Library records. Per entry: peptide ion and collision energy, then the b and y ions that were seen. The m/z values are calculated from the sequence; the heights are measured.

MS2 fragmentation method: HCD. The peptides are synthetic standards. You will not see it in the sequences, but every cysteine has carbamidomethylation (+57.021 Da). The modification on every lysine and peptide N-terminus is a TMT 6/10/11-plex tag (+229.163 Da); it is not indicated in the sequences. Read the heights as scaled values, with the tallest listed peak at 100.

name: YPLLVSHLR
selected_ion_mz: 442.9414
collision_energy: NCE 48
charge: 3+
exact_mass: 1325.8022
mz: [175.119, 213.135, 256.651, 288.203, 393.234, 425.262, 490.286, 512.294, 603.370, 611.362, 716.454, 724.446]
relInt: [21.0, 4.0, 1.0, 9.0, 100.0, 4.0, 19.0, 14.0, 19.0, 7.0, 2.0, 2.0]
ion: ["y(1)", "y(3)(2+)", "y(4)(2+)", "y(2)", "b(1)", "y(3)", "b(2)", "y(4)", "b(3)", "y(5)", "b(4)", "y(6)"]

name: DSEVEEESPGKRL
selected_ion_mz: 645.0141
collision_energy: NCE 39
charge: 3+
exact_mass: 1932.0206
mz: [288.203, 323.234, 345.197, 400.271, 432.229, 443.787, 508.309, 561.272, 572.830, 637.351, 660.340, 686.885, 702.482, 751.407, 789.383, 794.923, 799.535, 823.420, 886.567, 918.425, 1015.610, 1047.468, 1134.500, 1144.652, 1273.695]
relInt: [6.0, 2.0, 50.0, 28.0, 20.0, 82.0, 39.0, 100.0, 22.0, 7.0, 64.0, 10.0, 3.0, 3.0, 72.0, 19.0, 16.0, 9.0, 11.0, 40.0, 4.0, 21.0, 7.0, 5.0, 4.0]
ion: ["y(2)", "y(3)(2+)", "b(1)", "y(5)(2+)", "b(2)", "y(6)(2+)", "y(7)(2+)", "b(3)", "y(8)(2+)", "y(9)(2+)", "b(4)", "y(10)(2+)", "y(4)", "y(11)(2+)", "b(5)", "y(12)(2+)", "y(5)", "b(11)(2+)", "y(6)", "b(6)", "y(7)", "b(7)", "b(8)", "y(8)", "y(9)"]

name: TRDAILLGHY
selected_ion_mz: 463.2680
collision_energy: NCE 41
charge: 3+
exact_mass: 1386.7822
mz: [182.081, 244.163, 301.677, 319.140, 331.218, 337.195, 376.162, 393.737, 450.279, 487.319, 489.246, 506.821, 535.332, 602.346, 673.383, 786.467, 899.551, 1012.635, 1069.657]
relInt: [11.0, 6.0, 75.0, 20.0, 5.0, 63.0, 7.0, 76.0, 100.0, 4.0, 3.0, 28.0, 33.0, 10.0, 16.0, 39.0, 28.0, 2.0, 5.0]
ion: ["y(1)", "b(2)(2+)", "b(3)(2+)", "y(2)", "b(1)", "b(4)(2+)", "y(3)", "b(5)(2+)", "b(6)(2+)", "b(2)", "y(4)", "b(7)(2+)", "b(8)(2+)", "b(3)", "b(4)", "b(5)", "b(6)", "b(7)", "b(8)"]

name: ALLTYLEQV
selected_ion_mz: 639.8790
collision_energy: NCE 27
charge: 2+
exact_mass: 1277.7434
mz: [118.086, 246.145, 301.207, 375.187, 414.291, 488.271, 527.375, 628.423, 791.486, 904.570, 1033.613, 1161.672]
relInt: [2.0, 35.0, 1.0, 9.0, 3.0, 3.0, 13.0, 35.0, 100.0, 73.0, 68.0, 3.0]
ion: ["y(1)", "y(2)", "b(1)", "y(3)", "b(2)", "y(4)", "b(3)", "b(4)", "b(5)", "b(6)", "b(7)", "b(8)"]

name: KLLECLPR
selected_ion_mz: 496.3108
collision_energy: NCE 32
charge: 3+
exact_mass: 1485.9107
mz: [175.119, 272.172, 294.218, 350.760, 385.256, 407.302, 471.823, 545.286, 551.838, 587.428, 608.380, 656.907, 674.329, 700.512, 787.413, 900.497, 942.639, 1102.669]
relInt: [26.0, 15.0, 33.0, 32.0, 4.0, 36.0, 59.0, 28.0, 100.0, 3.0, 63.0, 13.0, 25.0, 2.0, 16.0, 18.0, 2.0, 3.0]
ion: ["y(1)", "y(2)", "b(1)(2+)", "b(2)(2+)", "y(3)", "b(3)(2+)", "b(4)(2+)", "y(4)", "b(5)(2+)", "b(1)", "b(6)(2+)", "b(7)(2+)", "y(5)", "b(2)", "y(6)", "y(7)", "b(4)", "b(5)"]

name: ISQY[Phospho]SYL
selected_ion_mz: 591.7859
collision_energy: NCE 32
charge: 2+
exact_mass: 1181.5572
mz: [132.102, 295.165, 343.254, 430.286, 558.345, 801.375, 888.407, 1051.470]
relInt: [26.0, 32.0, 36.0, 21.0, 90.0, 43.0, 100.0, 32.0]
ion: ["y(1)", "y(2)", "b(1)", "b(2)", "b(3)", "b(4)", "b(5)", "b(6)"]

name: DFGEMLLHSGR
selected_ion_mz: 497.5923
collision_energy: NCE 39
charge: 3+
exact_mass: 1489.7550
mz: [175.119, 228.619, 232.140, 285.161, 319.172, 341.703, 345.197, 407.224, 456.231, 492.266, 549.287, 569.315, 678.330, 682.399, 809.370, 813.440, 922.454, 999.504, 1035.538]
relInt: [19.0, 62.0, 11.0, 13.0, 69.0, 3.0, 18.0, 2.0, 94.0, 13.0, 30.0, 53.0, 100.0, 16.0, 51.0, 4.0, 14.0, 1.0, 3.0]
ion: ["y(1)", "y(4)(2+)", "y(2)", "y(5)(2+)", "y(3)", "y(6)(2+)", "b(1)", "y(7)(2+)", "y(4)", "b(2)", "b(3)", "y(5)", "b(4)", "y(6)", "b(5)", "y(7)", "b(6)", "y(9)", "b(7)"]

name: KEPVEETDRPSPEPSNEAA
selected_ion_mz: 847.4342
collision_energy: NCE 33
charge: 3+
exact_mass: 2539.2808
mz: [161.092, 290.135, 294.218, 358.739, 407.265, 456.800, 521.321, 585.842, 587.428, 588.262, 636.366, 693.879, 716.471, 771.930, 814.358, 863.972, 977.020, 998.443, 1069.062, 1126.084, 1154.544, 1190.605]
relInt: [26.9, 3.8, 7.7, 84.6, 7.7, 30.8, 30.8, 23.1, 7.7, 38.5, 3.8, 50.0, 11.5, 30.8, 7.7, 15.4, 100.0, 3.8, 15.4, 26.9, 11.5, 23.1]
ion: ["y(2)", "y(3)", "b(1)(2+)", "b(2)(2+)", "b(3)(2+)", "b(4)(2+)", "b(5)(2+)", "b(6)(2+)", "b(1)", "y(6)", "b(7)(2+)", "b(8)(2+)", "b(2)", "b(9)(2+)", "y(8)", "b(11)(2+)", "b(13)(2+)", "y(10)", "b(15)(2+)", "b(16)(2+)", "y(11)", "b(17)(2+)"]

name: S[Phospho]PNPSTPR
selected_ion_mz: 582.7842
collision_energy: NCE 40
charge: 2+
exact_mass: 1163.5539
mz: [175.119, 272.172, 373.219, 397.169, 557.304, 608.264, 671.347, 768.400]
relInt: [29.0, 47.0, 6.0, 58.0, 47.0, 29.0, 10.0, 100.0]
ion: ["y(1)", "y(2)", "y(3)", "b(1)", "y(5)", "b(3)", "y(6)", "y(7)"]

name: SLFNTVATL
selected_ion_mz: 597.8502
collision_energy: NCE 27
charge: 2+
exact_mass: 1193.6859
mz: [132.102, 233.150, 304.187, 577.355, 691.398, 792.445, 891.514, 962.551, 1063.599]
relInt: [15.0, 99.0, 24.0, 15.0, 23.0, 100.0, 93.0, 100.0, 8.0]
ion: ["y(1)", "y(2)", "y(3)", "b(3)", "b(4)", "b(5)", "b(6)", "b(7)", "b(8)"]

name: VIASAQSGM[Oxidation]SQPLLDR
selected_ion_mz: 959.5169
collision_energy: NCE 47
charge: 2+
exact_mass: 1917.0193
mz: [175.119, 290.146, 329.239, 403.230, 442.323, 513.360, 516.314, 600.392, 613.367, 671.429, 741.425, 799.488, 828.457, 886.520, 943.541]
relInt: [76.0, 7.0, 100.0, 5.0, 45.0, 31.0, 2.0, 26.0, 14.0, 14.0, 9.0, 7.0, 6.0, 2.0, 3.0]
ion: ["y(1)", "y(2)", "b(1)", "y(3)", "b(2)", "b(3)", "y(4)", "b(4)", "y(5)", "b(5)", "y(6)", "b(6)", "y(7)", "b(7)", "b(8)"]